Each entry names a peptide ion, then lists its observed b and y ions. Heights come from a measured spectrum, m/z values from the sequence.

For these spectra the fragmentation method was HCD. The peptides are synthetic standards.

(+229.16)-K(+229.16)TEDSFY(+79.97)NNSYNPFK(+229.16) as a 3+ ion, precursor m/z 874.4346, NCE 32
294.218: 2 [b(1)++]
310.702: 11 [y(3)++]
344.742: 2 [b(2)++]
367.724: 4 [y(4)++]
376.276: 30 [y(1)]
409.263: 5 [b(3)++]
466.776: 50 [b(4)++]
510.292: 9 [b(5)++]
523.344: 12 [y(2)]
583.827: 17 [b(6)++]
587.428: 4 [b(1)]
620.397: 100 [y(3)]
688.476: 1 [b(2)]
705.341: 14 [b(7)++]
734.440: 35 [y(4)]
762.363: 15 [b(8)++]
817.518: 2 [b(3)]
819.384: 26 [b(9)++]
845.379: 5 [y(11)++]
862.900: 14 [b(10)++]
897.503: 18 [y(5)]
932.545: 11 [b(4)]
944.432: 6 [b(11)++]
984.535: 9 [y(6)]
1001.453: 27 [b(12)++]
1019.577: 3 [b(5)]
1098.578: 4 [y(7)]
1166.646: 3 [b(6)]
1212.621: 4 [y(8)]
1409.675: 1 [b(7)]
1523.718: 2 [b(8)]
1689.751: 3 [y(11)]

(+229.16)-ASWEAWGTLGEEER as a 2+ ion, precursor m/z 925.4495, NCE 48
175.119: 100 [y(1)]
301.207: 98 [b(1)]
304.162: 55 [y(2)]
388.239: 90 [b(2)]
433.204: 14 [y(3)]
562.247: 3 [y(4)]
574.319: 26 [b(3)]
619.268: 7 [y(5)]
703.361: 47 [b(4)]
732.352: 3 [y(6)]
774.398: 23 [b(5)]
833.400: 2 [y(7)]
890.421: 5 [y(8)]
960.478: 2 [b(6)]
1017.499: 3 [b(7)]
1076.501: 2 [y(9)]
1147.538: 2 [y(10)]

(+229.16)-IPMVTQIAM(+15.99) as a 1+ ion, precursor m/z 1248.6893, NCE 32
166.053: 4 [y(1)]
237.090: 4 [y(2)]
343.254: 100 [b(1)]
440.307: 7 [b(2)]
571.348: 39 [b(3)]
579.281: 5 [y(5)]
670.416: 44 [b(4)]
771.464: 33 [b(5)]
899.522: 95 [b(6)]
906.442: 14 [y(8)]
1012.606: 63 [b(7)]
1083.643: 37 [b(8)]

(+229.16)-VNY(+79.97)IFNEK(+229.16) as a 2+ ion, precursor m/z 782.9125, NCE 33
329.239: 100 [b(1)]
376.276: 79 [y(1)]
443.282: 34 [b(2)]
505.318: 33 [y(2)]
619.361: 35 [y(3)]
686.311: 35 [b(3)]
766.430: 51 [y(4)]
799.395: 38 [b(4)]
879.514: 20 [y(5)]
946.464: 19 [b(5)]
1060.507: 16 [b(6)]
1122.543: 8 [y(6)]
1189.549: 20 [b(7)]
1236.586: 37 [y(7)]

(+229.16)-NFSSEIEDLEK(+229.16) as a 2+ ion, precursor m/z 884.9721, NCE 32
344.213: 46 [b(1)]
376.276: 68 [y(1)]
491.282: 33 [b(2)]
505.318: 25 [y(2)]
578.314: 24 [b(3)]
618.402: 100 [y(3)]
665.346: 13 [b(4)]
733.429: 30 [y(4)]
794.388: 41 [b(5)]
862.472: 32 [y(5)]
907.472: 26 [b(6)]
975.556: 26 [y(6)]
1036.515: 23 [b(7)]
1104.599: 10 [y(7)]
1151.542: 80 [b(8)]
1191.631: 19 [y(8)]
1264.626: 14 [b(9)]
1278.663: 31 [y(9)]
1393.668: 23 [b(10)]
1425.731: 19 [y(10)]

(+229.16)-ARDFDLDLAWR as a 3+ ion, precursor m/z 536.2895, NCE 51
175.119: 100 [y(1)]
229.158: 23 [b(2)++]
286.671: 54 [b(3)++]
301.207: 27 [b(1)]
360.206: 4 [b(4)++]
361.198: 17 [y(2)]
417.719: 99 [b(5)++]
432.235: 22 [y(3)]
457.308: 5 [b(2)]
474.261: 8 [b(6)++]
531.775: 55 [b(7)++]
545.319: 49 [y(4)]
572.335: 5 [b(3)]
660.346: 13 [y(5)]
719.404: 4 [b(4)]
773.430: 9 [y(6)]
834.431: 21 [b(5)]
947.515: 2 [b(6)]
1035.526: 2 [y(8)]
1062.542: 14 [b(7)]

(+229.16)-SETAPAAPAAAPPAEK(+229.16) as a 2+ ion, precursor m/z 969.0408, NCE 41
317.202: 20 [b(1)]
376.276: 41 [y(1)]
446.245: 56 [b(2)]
505.318: 17 [y(2)]
547.292: 78 [b(3)]
576.355: 12 [y(3)]
618.330: 74 [b(4)]
673.408: 41 [y(4)]
715.382: 14 [b(5)]
770.461: 100 [y(5)]
786.419: 40 [b(6)]
841.498: 11 [y(6)]
857.457: 31 [b(7)]
912.535: 3 [y(7)]
954.509: 2 [b(8)]
983.572: 1 [y(8)]
1025.547: 5 [b(9)]
1080.625: 5 [y(9)]
1096.584: 4 [b(10)]
1167.621: 2 [b(11)]

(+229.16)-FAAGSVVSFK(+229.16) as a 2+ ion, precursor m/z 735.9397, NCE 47
376.276: 35 [y(1)]
377.239: 100 [b(1)]
448.276: 70 [b(2)]
519.313: 37 [b(3)]
523.344: 19 [y(2)]
576.334: 46 [b(4)]
610.376: 28 [y(3)]
663.366: 73 [b(5)]
709.445: 11 [y(4)]
762.435: 22 [b(6)]
808.513: 2 [y(5)]
861.503: 9 [b(7)]
948.535: 3 [b(8)]
952.567: 4 [y(7)]
1023.604: 3 [y(8)]

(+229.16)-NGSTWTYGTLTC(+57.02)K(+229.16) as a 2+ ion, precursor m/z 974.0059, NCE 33
344.213: 53 [b(1)]
376.276: 66 [y(1)]
401.235: 29 [b(2)]
488.267: 53 [b(3)]
536.306: 67 [y(2)]
589.314: 67 [b(4)]
637.354: 68 [y(3)]
750.438: 42 [y(4)]
775.394: 60 [b(5)]
851.486: 25 [y(5)]
876.441: 75 [b(6)]
908.507: 100 [y(6)]
1039.505: 35 [b(7)]
1071.571: 61 [y(7)]
1096.526: 17 [b(8)]
1172.618: 62 [y(8)]
1197.574: 37 [b(9)]
1310.658: 20 [b(10)]
1358.698: 30 [y(9)]
1411.706: 15 [b(11)]
1459.745: 18 [y(10)]
1571.736: 8 [b(12)]
1603.799: 17 [y(12)]

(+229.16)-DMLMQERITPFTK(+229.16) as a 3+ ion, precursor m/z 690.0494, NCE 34
345.197: 47 [b(1)]
361.226: 18 [y(4)++]
376.276: 55 [y(1)]
411.750: 10 [y(5)++]
476.238: 20 [b(2)]
477.323: 32 [y(2)]
546.342: 41 [y(7)++]
567.286: 48 [b(7)++]
589.322: 44 [b(3)]
623.828: 13 [b(8)++]
624.392: 7 [y(3)]
674.352: 19 [b(9)++]
720.362: 32 [b(4)]
721.445: 100 [y(4)]
740.413: 11 [y(10)++]
796.955: 16 [y(11)++]
822.492: 31 [y(5)]
846.936: 9 [b(12)++]
848.421: 26 [b(5)]
862.475: 50 [y(12)++]
935.576: 15 [y(6)]
977.463: 19 [b(6)]

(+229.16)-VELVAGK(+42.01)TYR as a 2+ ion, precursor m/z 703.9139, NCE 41
175.119: 89 [y(1)]
329.239: 41 [b(1)]
338.182: 15 [y(2)]
439.230: 10 [y(3)]
458.281: 100 [b(2)]
571.365: 74 [b(3)]
666.357: 17 [y(5)]
670.434: 55 [b(4)]
737.394: 21 [y(6)]
741.471: 25 [b(5)]
798.492: 18 [b(6)]
836.462: 14 [y(7)]
949.547: 21 [y(8)]
968.598: 7 [b(7)]
1078.589: 22 [y(9)]
1232.709: 9 [b(9)]